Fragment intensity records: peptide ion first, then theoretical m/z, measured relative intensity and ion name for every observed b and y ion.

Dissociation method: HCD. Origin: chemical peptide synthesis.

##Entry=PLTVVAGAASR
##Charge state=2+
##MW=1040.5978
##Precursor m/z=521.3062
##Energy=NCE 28
Product m/z, RelativeIntensity, label
175.1190, 5, y1
211.1441, 100, b2
262.1510, 3, y2
266.6455, 1, y6(2+)
312.1918, 66, b3
316.1797, 2, y7(2+)
333.1881, 5, y3
365.7140, 1, y8(2+)
404.2252, 6, y4
411.2602, 33, b4
416.2378, 2, y9(2+)
461.2467, 46, y5
472.7798, 1, y10(2+)
510.3286, 13, b5
532.2838, 59, y6
581.3657, 5, b6
631.3522, 49, y7
638.3872, 1, b7
709.4243, 1, b8
730.4206, 22, y8
780.4614, 1, b9
831.4683, 67, y9
944.5524, 4, y10

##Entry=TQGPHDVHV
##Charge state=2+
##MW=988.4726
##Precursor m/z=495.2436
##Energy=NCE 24
Product m/z, RelativeIntensity, label
118.0863, 2, y1
230.1135, 56, b2
255.1452, 11, y2
287.1350, 13, b3
352.1797, 3, y6(2+)
354.2136, 26, y3
380.6905, 32, y7(2+)
436.7041, 74, b8(2+)
444.7198, 8, y8(2+)
521.2466, 5, b5
606.2994, 6, y5
636.2736, 29, b6
703.3522, 16, y6
735.3420, 15, b7
760.3737, 100, y7
872.4009, 6, b8

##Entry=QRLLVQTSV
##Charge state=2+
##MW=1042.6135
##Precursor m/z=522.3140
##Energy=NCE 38
Product m/z, RelativeIntensity, label
118.0863, 27, y1
205.1183, 48, y2
256.1712, 4, b4(2+)
285.1670, 13, b2
305.7054, 5, b5(2+)
306.1660, 5, y3
369.7347, 3, b6(2+)
398.2510, 14, b3
420.2585, 1, b7(2+)
434.2245, 1, y4
511.3351, 77, b4
610.4035, 100, b5
738.4621, 50, b6
839.5098, 8, b7
926.5418, 4, b8

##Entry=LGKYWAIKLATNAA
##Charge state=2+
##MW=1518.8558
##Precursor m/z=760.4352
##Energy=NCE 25
Product m/z, RelativeIntensity, label
161.0921, 26, y2
299.2078, 47, b3
376.1827, 20, y4
462.2711, 51, b4
560.3038, 20, y6
648.3504, 40, b5
680.3928, 29, b12(2+)
688.3988, 34, y7
715.9114, 100, b13(2+)
719.3875, 25, b6
801.4828, 36, y8
832.4716, 48, b7
872.5200, 50, y9
1058.5994, 53, y10
1144.6877, 22, b10
1221.6626, 31, y11

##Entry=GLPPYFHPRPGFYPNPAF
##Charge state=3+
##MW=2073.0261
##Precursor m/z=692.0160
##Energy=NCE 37
Product m/z, RelativeIntensity, label
166.0863, 75, y1
171.1128, 37, b2
237.1234, 21, y2
268.1656, 11, b3
334.1761, 100, y3
365.2183, 3, b4
631.8195, 37, y11(2+)
675.3501, 10, b6
683.8564, 4, b12(2+)
765.3881, 25, b13(2+)
812.4090, 18, b7
813.9144, 8, b14(2+)
855.4148, 9, y14(2+)
870.9359, 33, b15(2+)
903.9412, 4, y15(2+)
912.4250, 9, y8
952.4676, 16, y16(2+)
1009.4778, 3, y9
1065.5629, 3, b9
1165.5789, 8, y10
1262.6317, 53, y11
1399.6906, 10, y12
1529.7688, 3, b13
1546.7590, 6, y13
1806.8751, 3, y15

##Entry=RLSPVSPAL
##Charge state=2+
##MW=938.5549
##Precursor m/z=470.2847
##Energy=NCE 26
Product m/z, RelativeIntensity, label
132.1019, 16, y1
203.1390, 4, y2
300.1918, 59, y3
320.6925, 6, b6(2+)
357.2245, 4, b3
369.2189, 6, b7(2+)
387.2238, 14, y4
404.7374, 4, b8(2+)
553.3456, 23, b5
640.3777, 100, b6
808.4676, 42, b8

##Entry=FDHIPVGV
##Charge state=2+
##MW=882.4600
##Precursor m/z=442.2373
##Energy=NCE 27
Product m/z, RelativeIntensity, label
118.0863, 40, y1
175.1077, 100, y2
257.1264, 1, b4(2+)
274.1761, 3, y3
305.6528, 8, b5(2+)
355.1870, 1, b6(2+)
371.2289, 9, y4
383.6978, 1, b7(2+)
400.1616, 85, b3
484.3130, 1, y5
513.2456, 93, b4
610.2984, 25, b5
709.3668, 28, b6
736.3988, 1, y7
766.3882, 17, b7